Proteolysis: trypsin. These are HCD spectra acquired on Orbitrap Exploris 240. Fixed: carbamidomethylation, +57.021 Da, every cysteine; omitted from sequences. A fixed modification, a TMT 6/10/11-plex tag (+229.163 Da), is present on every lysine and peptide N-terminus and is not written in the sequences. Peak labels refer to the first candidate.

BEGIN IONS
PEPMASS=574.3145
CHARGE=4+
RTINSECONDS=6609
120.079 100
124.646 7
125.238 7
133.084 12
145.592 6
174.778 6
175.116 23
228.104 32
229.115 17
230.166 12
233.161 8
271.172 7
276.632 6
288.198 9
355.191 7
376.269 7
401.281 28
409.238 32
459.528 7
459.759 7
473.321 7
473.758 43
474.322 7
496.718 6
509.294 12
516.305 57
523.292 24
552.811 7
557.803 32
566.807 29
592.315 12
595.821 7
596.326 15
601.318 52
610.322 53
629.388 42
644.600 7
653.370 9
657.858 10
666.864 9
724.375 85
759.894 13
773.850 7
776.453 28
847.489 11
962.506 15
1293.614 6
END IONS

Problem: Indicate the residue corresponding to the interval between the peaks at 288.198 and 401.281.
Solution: The gap comes to 113.083. The residue that fits is leucine or isoleucine (L/I), residue mass 113.084.

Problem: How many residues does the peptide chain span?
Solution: Residue count: 16.

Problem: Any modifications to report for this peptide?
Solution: Yep: deamidation on N2.

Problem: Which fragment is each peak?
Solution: y1 = 175.116 | y2 = 288.198 | y3 = 401.281 | y4 = 516.305 | y5 = 629.388 | y6 = 776.453 | y7 = 847.489 | y8 = 962.506 | b3²⁺ = 409.238 | b4²⁺ = 473.758 | b5²⁺ = 523.292 | b6²⁺ = 566.807 | b7²⁺ = 610.322 | b8²⁺ = 666.864 | b9²⁺ = 724.375 | b10²⁺ = 759.894 | y2-NH3 = 271.172 | b6-H2O²⁺ = 557.803 | b7-H2O²⁺ = 601.318 | b8-H2O²⁺ = 657.858 | int(EV) = 229.115 | F immonium = 120.079 | tag ion = 230.166

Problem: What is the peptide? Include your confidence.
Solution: KN(deam)DEVSSLDAFLDLIR
ID confidence: 0.95

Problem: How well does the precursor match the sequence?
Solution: Calculated m/z: 574.3216; error: -12.3 ppm.

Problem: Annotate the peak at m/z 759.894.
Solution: Ion b10²⁺ is the peak at m/z 759.894: the first 10 residues (KNDEVSSLDA), charge 2+.